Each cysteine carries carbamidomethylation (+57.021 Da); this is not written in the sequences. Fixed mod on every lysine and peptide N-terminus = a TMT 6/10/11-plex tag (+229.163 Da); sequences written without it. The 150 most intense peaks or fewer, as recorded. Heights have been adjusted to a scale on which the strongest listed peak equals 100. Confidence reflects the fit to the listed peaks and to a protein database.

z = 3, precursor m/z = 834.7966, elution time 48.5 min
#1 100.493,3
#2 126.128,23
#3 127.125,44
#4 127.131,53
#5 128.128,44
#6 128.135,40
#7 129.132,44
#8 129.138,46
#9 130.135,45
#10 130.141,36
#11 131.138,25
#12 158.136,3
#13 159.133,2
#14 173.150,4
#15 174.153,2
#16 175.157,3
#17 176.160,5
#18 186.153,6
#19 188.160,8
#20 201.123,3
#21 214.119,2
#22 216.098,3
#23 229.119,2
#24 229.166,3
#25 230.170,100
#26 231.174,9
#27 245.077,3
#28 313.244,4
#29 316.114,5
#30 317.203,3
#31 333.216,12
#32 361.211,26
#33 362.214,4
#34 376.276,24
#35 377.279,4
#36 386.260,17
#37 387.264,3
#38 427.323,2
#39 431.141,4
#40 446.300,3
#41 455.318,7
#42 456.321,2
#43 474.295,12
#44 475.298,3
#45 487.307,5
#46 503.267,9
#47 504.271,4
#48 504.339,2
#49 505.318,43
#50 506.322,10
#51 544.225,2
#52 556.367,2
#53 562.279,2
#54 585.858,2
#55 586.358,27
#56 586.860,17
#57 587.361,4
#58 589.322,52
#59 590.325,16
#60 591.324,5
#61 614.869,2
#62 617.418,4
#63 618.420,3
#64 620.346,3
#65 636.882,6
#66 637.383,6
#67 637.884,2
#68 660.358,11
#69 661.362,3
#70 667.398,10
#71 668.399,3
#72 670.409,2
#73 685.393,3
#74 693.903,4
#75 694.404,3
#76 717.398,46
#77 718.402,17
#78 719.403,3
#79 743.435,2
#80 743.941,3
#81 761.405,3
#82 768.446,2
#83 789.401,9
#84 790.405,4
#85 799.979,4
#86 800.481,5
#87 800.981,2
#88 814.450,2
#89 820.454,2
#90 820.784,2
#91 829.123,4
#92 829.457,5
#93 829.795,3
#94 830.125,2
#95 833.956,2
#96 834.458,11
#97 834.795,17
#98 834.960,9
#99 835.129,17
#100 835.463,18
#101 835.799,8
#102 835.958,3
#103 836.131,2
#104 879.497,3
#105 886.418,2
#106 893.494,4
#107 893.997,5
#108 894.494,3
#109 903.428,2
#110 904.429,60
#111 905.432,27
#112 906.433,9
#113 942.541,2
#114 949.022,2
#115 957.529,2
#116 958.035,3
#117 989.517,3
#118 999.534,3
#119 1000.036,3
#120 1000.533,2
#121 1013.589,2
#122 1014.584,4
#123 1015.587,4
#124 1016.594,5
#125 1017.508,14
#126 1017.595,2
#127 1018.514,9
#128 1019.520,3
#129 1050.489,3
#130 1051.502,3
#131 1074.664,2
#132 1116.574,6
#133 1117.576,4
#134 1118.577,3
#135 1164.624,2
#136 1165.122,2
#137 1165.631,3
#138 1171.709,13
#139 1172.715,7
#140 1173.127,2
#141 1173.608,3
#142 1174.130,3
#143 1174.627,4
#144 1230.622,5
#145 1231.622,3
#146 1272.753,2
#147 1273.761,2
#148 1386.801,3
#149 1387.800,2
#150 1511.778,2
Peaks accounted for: 126.128 [tag reporter], 127.125 [tag reporter], 127.131 [tag reporter], 128.128 [tag reporter], 128.135 [tag reporter], 129.132 [tag reporter], 129.138 [tag reporter], 130.135 [tag reporter], 130.141 [tag reporter], 131.138 [tag reporter], 201.123 [internal LD-CO], 214.119 [internal VN], 216.098 [internal NT], 229.119 [internal LD], 230.170 [whole tag], 231.174 [whole tag M+1], 245.077 [internal ED], 316.114 [internal DAE], 333.216 [a1], 361.211 [b1], 362.214 [b1 M+1], 376.276 [y1], 377.279 [y1 M+1], 427.323 [internal PK-CO], 431.141 [internal DAED], 446.300 [a2], 455.318 [internal PK], 456.321 [internal PK M+1], 474.295 [b2], 475.298 [b2 M+1], 487.307 [y2-H2O], 505.318 [y2], 506.322 [y2 M+1], 556.367 [internal TPK], 586.358 [y6++], 586.860 [y6++ M+1], 587.361 [y6++ M+2], 589.322 [b3], 590.325 [b3 M+1], 591.324 [b3 M+2], 620.346 [y3], 636.882 [y7++], 637.383 [y7++ M+1], 637.884 [y7++ M+2], 660.358 [b4], 661.362 [b4 M+1], 667.398 [internal PKPD], 668.399 [internal PKPD M+1], 670.409 [internal NTPK], 685.393 [y8-NH3++], 693.903 [y8++], 694.404 [y8++ M+1], 717.398 [y4], 718.402 [y4 M+1], 719.403 [y4 M+2], 743.435 [y9++], 743.941 [y9++ M+1], 761.405 [a5], 789.401 [b5], 790.405 [b5 M+1], 799.979 [y10++], 800.481 [y10++ M+1], 800.981 [y10++ M+2], 829.123 [precursor-NH3+++], 829.457 [precursor-NH3+++ M+1], 829.795 [precursor-NH3+++ M+2], 830.125 [precursor-NH3+++ M+3], 834.795 [precursor+++], 835.129 [precursor+++ M+1], 835.463 [precursor+++ M+2], 835.799 [precursor+++ M+3], 886.418 [b6-H2O], 893.494 [b12++], 893.997 [b12++ M+1], 894.494 [b12++ M+2], 904.429 [b6], 905.432 [b6 M+1], 906.433 [b6 M+2], 949.022 [y13-NH3++], 957.529 [y13++], 958.035 [y13++ M+1], 989.517 [a7], 999.534 [b14++], 1000.036 [b14++ M+1], 1000.533 [b14++ M+2], 1017.508 [b7], 1018.514 [b7 M+1], 1019.520 [b7 M+2], 1074.664 [y5], 1116.574 [b8], 1117.576 [b8 M+1], 1118.577 [b8 M+2], 1171.709 [y6], 1172.715 [y6 M+1], 1230.622 [b9], 1231.622 [b9 M+1], 1272.753 [y7], 1273.761 [y7 M+1], 1386.801 [y8], 1387.800 [y8 M+1]
Peptide call: MLDAEDIVNTPKPDEK [99%]
Modifications: only the fixed ones
Formula: C101[13C]12H187N22[15N]3O35S
Calculated mass: 2501.3656 Da
Precursor mass error: +1.0 ppm
Bond coverage: 15 of 15
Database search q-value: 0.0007
From protein: Alpha-actinin-3 (Actn3, O88990)
Residues: 234-249
Protein's organism: Mus musculus
Observed mass: 2501.368 Da
Order not shown by the fragments: none

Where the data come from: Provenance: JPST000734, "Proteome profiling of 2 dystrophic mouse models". Sample species: Mus musculus. Recorded for this sample: strain: C57BL/6 background; material: tibialis anterior muscle; health: mixed: healthy and Duchenne muscular dystrophy models; time: 16 weeks of age; multiplexed genotypes: wild type, mdx, mdx52 (3 mice each); fraction: IEF fraction 28. Proteolysis: trypsin. Fragmentation by HCD; spectra measured on Q Exactive.